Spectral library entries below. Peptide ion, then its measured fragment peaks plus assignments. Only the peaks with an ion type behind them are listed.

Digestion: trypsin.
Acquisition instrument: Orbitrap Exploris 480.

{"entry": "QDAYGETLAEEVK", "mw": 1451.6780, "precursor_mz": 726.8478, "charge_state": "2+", "mz": [129.1016, 130.0856, 136.0748, 147.1122, 159.0759, 187.0698, 226.0817, 244.0920, 246.1807, 287.1358, 297.1202, 315.1302, 375.2232, 504.2693, 575.3016, 718.3440, 789.4304, 918.4617, 975.4881, 1138.5447, 1209.5895], "ab": [52, 15, 100, 28, 14, 10, 23, 30, 19, 12, 16, 28, 10, 10, 12, 27, 13, 12, 53, 27, 17], "ion": ["y1-H2O", "y1-NH3", "immonium Y", "y1", "internal DA-CO", "internal DA", "b2-H2O", "b2", "y2", "a3", "b3-H2O", "b3", "y3", "y4", "y5", "precursor-NH3^2", "y7", "y8", "y9", "y10", "y11"]}
Conf.: 0.99

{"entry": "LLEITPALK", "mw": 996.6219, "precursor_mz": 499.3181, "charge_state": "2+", "mz": [129.1016, 130.0864, 147.1126, 169.0970, 187.1438, 197.1281, 199.1798, 215.1385, 227.1746, 243.1338, 260.1963, 270.1454, 282.1804, 428.2860, 529.3350, 642.4181, 753.4493, 771.4600, 884.5437], "ab": [27, 8, 23, 11, 7, 10, 100, 17, 28, 14, 10, 6, 14, 58, 14, 17, 8, 50, 9], "ion": ["y1-H2O", "y1-NH3", "y1", "internal PA", "internal IT-CO", "internal IT-H2O", "a2", "internal IT", "b2", "internal LE", "y2", "internal TPA", "internal PAL", "y4", "y5", "y6", "y7-H2O", "y7", "y8"]}
Conf.: 0.99

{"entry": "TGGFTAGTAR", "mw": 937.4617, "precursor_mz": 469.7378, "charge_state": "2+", "mz": [120.0803, 129.0656, 131.0811, 145.0972, 155.0805, 158.0919, 159.0757, 173.0906, 175.1185, 216.0966, 404.2246, 475.2614, 576.3079, 723.3725, 780.4013, 837.4237], "ab": [100, 23, 35, 14, 10, 26, 56, 14, 85, 52, 31, 40, 88, 29, 45, 31], "ion": ["immonium F", "internal AG", "a2", "internal TA-CO", "internal TA-H2O", "y1-NH3", "b2", "internal TA", "y1", "b3", "y4", "y5", "y6", "y7", "y8", "y9"]}
Conf.: 0.99

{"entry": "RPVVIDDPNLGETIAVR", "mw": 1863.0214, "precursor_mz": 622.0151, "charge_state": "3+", "mz": [143.1172, 157.1330, 158.0916, 171.1126, 175.1188, 185.1280, 187.1431, 197.1280, 200.1390, 212.1021, 215.1385, 228.1339, 274.1870, 345.2233, 452.2998, 559.3555, 680.4101, 688.3939, 745.4182, 795.4348, 858.5004, 972.5319, 1006.5330], "ab": [15, 13, 9, 16, 46, 10, 19, 11, 11, 26, 14, 10, 10, 19, 20, 27, 12, 16, 100, 83, 25, 11, 41], "ion": ["internal LG-CO", "internal IA-CO", "y1-NH3", "internal LG", "y1", "internal IA", "internal TI-CO", "internal PV", "internal NL-CO", "internal PN", "internal TI", "internal NL", "y2", "y3", "b4", "y5", "b6", "y6", "y7", "b7", "y8", "y9", "b9"]}
Conf.: 0.99